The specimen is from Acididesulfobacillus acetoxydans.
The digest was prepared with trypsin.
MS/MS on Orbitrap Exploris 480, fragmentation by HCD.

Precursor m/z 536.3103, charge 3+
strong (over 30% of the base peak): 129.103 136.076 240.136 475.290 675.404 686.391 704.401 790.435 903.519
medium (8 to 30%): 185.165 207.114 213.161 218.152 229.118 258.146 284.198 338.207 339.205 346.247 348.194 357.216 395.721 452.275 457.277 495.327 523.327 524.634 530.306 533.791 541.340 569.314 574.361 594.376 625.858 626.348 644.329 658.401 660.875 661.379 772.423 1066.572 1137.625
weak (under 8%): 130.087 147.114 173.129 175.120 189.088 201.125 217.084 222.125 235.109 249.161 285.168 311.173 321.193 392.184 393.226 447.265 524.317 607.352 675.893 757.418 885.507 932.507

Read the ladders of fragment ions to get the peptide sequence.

The neutral mass is 1605.909 Da for the 3+ precursor at m/z 536.3103.

y series, C-terminal end first, starting from the mass of water plus a proton (19.018):
y1 147.114: +128.096 = K
y2 218.152: +71.038 = A
y3 346.247: +128.095 = K
y4 475.290: +129.043 = E
y5 574.361: +99.071 = V
y6 675.404: +101.043 = T
y7 790.435: +115.031 = D
y8 903.519: +113.084 = L/I
y9 1066.572: +163.053 = Y
y10 1137.625: +71.053 = A
From the last y ion to the whole peptide (MH+): 469.29 = a gap of unknown composition

Start at 1.007 (a proton) and follow the b series from the N-terminus:
b2 258.146: +257.139 = a gap that may be E + K, or R + T (this step gives no order)
b3 357.216: +99.070 = V
b5 541.340: +184.124 = a gap that may be A + L/I (this step gives no order)
b6 704.401: +163.061 = Y
b8 932.507: +228.106 = a gap that may be D + L/I, or E + V, or M + P (this step gives no order)

From b 357.216, y 1137.625 and the neutral mass: 113.08 = L/I

What the steps support is [257.139]VLAYLDTVEKAK; they leave the rest open. Any L could be I.

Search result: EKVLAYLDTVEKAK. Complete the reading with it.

EK weighs 257.138, for the gap of 257.139.
Its calculated mass is 1605.898 Da, and the precursor gives 1605.909.

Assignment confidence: 99%
Identified fragments:
y1	147.114
y2	218.152
y3	346.247
y4	475.290
y5	574.361
y6	675.404
y6(2+)	338.207
y7	790.435
y7(2+)	395.721
y8	903.519
y9	1066.572
y9(2+)	533.791
y10	1137.625
y10(2+)	569.314
y11(2+)	625.858
b2	258.146
b3	357.216
b5	541.340
b6	704.401
b8	932.507
y1-H2O	129.103
y1-NH3	130.087
y2-NH3	201.125
y4-H2O	457.277
y7-H2O	772.423
y8-H2O	885.507
b2-H2O	240.136
b3-H2O	339.205
b5-H2O	523.327
b5-NH3	524.317
b6-H2O	686.391
parent-H2O(3+)	530.306
int. VL-CO	185.165
int. DT-CO	189.088
int. AY-CO	207.114
int. VL	213.161
int. DT	217.084
int. LD	229.118
int. AY	235.109
int. VLA	284.198
int. LAY	348.194
int. YLD	392.184
int. VLAY	447.265
immonium Y	136.076